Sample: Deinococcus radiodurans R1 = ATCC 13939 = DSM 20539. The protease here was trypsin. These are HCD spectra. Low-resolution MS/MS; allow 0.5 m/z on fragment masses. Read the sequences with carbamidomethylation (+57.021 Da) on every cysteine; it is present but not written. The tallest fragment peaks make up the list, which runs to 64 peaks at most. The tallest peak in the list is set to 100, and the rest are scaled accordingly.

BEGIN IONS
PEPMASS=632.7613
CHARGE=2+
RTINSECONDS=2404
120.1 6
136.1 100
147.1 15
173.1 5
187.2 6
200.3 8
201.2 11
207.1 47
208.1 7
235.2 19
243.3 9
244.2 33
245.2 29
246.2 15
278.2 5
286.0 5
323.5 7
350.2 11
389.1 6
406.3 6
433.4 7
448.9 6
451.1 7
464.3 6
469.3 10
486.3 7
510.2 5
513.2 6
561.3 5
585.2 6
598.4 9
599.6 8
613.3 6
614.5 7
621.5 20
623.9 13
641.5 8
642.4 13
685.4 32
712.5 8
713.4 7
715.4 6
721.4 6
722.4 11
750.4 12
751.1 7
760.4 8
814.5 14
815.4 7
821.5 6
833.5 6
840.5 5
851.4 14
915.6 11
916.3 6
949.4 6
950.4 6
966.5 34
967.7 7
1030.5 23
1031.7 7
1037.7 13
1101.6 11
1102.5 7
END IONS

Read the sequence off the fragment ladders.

The neutral mass of the precursor (m/z 632.7613, 2+) is 1263.508 Da.

Beginning at water plus a proton (19.018), read the y ions from the C-terminus:
y? 469.3: +450.3 = a stretch that the mass alone does not identify
y? 598.4: +129.1 = E
y? 685.4: +87.0 = S
y? 814.5: +129.1 = E
y? 915.6: +101.1 = T
y? 1030.5: +114.9 = D
y? 1101.6: +71.1 = A
What remains between the final y ion and the whole peptide (MH+)? 162.9 = Y

b ladder as read from the N-terminus, with a proton (1.007) as the base:
b2 235.2: +234.2 = a gap, perhaps A + Y, or F + S, or H + P, or M(+15.99) + S
b3 350.2: +115.0 = D

So far the sequence reads YADTESE[gap 450.3], with masses in place of the unread parts.

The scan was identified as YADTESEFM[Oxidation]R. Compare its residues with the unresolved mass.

FM[Oxidation]R weighs 450.205, for the gap of 450.3.
Total: 1263.508 Da calculated, 1263.508 Da from the precursor.

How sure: very high, 99%
Fragment assignments: imm(F) at 120.1; a2 at 207.1; b2 at 235.2; b3 at 350.2; y3 at 469.3; y4 at 598.4; precursor-H2O++ at 623.9; y5 at 685.4; y6 at 814.5; y6 isotope at 815.4; y7 at 915.6; y8 at 1030.5; y8 isotope at 1031.7; y9 at 1101.6; y9 isotope at 1102.5